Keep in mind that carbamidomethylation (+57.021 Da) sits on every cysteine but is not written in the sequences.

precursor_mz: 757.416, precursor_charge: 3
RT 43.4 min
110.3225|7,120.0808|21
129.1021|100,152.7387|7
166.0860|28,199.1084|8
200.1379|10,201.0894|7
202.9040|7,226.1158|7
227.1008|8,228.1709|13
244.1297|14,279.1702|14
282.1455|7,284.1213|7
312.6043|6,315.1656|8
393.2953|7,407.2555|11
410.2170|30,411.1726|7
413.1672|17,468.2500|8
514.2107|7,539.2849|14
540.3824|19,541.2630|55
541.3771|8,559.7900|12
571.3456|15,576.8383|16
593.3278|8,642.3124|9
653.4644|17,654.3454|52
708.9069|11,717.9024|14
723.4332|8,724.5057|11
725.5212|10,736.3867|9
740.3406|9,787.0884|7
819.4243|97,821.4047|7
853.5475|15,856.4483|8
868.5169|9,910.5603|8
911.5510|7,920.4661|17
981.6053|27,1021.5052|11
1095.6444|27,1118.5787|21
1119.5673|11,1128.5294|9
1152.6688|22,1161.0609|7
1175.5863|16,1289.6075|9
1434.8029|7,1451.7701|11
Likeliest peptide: VKAKIIAEGANGPTTPEADKIF
Posterior probability: 99%
Modified residues: none
Intensity explained: 63%
Bond coverage: 15 of 21
What each peak is: {"120.0808": "immonium F", "166.0860": "y1", "199.1084": "internal PT", "200.1379": "internal KA", "227.1008": "internal PE", "228.1709": "b2", "244.1297": "internal DK", "279.1702": "y2", "315.1656": "internal ADK", "410.2170": "y7++", "413.1672": "internal PEAD", "540.3824": "b5", "541.2630": "internal PEADK", "559.7900": "y10++", "576.8383": "b12++", "593.3278": "y5", "653.4644": "b6", "654.3454": "internal PEADKI", "717.9024": "b15-NH3++", "724.5057": "b7", "819.4243": "y7", "853.5475": "b8", "910.5603": "b9", "920.4661": "y8", "981.6053": "b10", "1021.5052": "y9", "1095.6444": "b11", "1118.5787": "y10", "1152.6688": "b12", "1175.5863": "y11", "1434.8029": "b15-NH3"}

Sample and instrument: This one is from Homo sapiens. Fragmentation mode: HCD.